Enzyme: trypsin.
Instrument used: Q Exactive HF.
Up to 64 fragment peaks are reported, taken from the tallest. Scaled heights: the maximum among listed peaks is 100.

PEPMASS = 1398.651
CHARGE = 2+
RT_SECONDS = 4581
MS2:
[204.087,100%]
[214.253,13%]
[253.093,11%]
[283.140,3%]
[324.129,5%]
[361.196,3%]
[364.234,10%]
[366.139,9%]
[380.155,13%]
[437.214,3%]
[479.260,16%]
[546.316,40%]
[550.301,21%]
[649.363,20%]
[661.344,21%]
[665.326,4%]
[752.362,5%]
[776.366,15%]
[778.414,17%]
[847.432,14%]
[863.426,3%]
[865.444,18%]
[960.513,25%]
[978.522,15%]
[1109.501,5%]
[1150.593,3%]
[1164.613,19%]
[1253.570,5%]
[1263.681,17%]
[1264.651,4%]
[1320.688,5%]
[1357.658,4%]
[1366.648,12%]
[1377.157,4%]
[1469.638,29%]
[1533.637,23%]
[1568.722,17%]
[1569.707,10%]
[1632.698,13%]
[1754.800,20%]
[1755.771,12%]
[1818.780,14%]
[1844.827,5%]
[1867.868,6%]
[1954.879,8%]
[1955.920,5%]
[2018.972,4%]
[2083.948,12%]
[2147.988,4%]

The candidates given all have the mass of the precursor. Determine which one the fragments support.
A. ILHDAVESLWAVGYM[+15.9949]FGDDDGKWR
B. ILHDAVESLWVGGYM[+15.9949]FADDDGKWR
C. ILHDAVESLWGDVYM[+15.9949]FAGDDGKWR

Selected: B, ILHDAVESLWVGGYM[+15.9949]FADDDGKWR.

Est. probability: 90%
Peaks accounted for: int HD 253.09, int HDA 324.13, y2 361.20, b3 364.23, int LHDA 437.21, b4 479.26, y4 546.32, b5 550.30, b6 649.36, y5 661.34, y6 776.37, b7 778.41, b8-H2O 847.43, b8 865.44, b9-H2O 960.51, b9 978.52, y9 1109.50, b10 1164.61, b11 1263.68, b12 1320.69, y13-CH4SO 1469.64, y13 1533.64, y14 1632.70, y15-CH4SO 1754.80, y15 1818.78, y16-CH4SO 1867.87, y18-CH4SO 2083.95, y18 2147.99